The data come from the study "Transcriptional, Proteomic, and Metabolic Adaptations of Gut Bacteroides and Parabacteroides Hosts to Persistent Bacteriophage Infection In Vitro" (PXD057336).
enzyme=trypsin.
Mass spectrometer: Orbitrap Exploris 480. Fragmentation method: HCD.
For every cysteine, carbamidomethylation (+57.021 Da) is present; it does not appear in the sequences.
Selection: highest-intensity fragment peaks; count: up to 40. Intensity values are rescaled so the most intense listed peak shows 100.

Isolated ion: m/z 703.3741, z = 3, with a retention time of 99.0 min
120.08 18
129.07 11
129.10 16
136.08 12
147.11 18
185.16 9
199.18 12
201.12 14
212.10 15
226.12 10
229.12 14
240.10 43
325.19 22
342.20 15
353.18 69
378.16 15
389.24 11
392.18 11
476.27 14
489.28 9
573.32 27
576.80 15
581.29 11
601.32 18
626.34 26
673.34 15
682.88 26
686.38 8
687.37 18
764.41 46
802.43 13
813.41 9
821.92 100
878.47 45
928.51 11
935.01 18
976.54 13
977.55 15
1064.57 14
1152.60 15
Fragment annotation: 129.10: y1-H2O+; 136.08: Y immonium; 147.11: y1+; 201.12: internal LD-CO; 212.10: a2+; 229.12: internal LD; 240.10: b2+; 325.19: a3+; 342.20: internal LLD; 353.18: b3+; 389.24: y3+; 392.18: internal LDY; 576.80: y10++; 581.29: b5+; 601.32: y5+; 626.34: y11++; 682.88: y12++; 764.41: y13++; 813.41: y14-NH3++; 821.92: y14++; 878.47: y15++; 928.51: y8+; 935.01: y16++; 1152.60: y10+
Proposed peptide: (pyro)-QQLLDYIVSHAQKPDLEK (prob. 99%)
Formula: C95H150N24O30 | Share of listed intensity explained: 73% | Residues the ladder does not order: Q1-Q2, S9-H10, A11-K13, P14-D15, L16-E17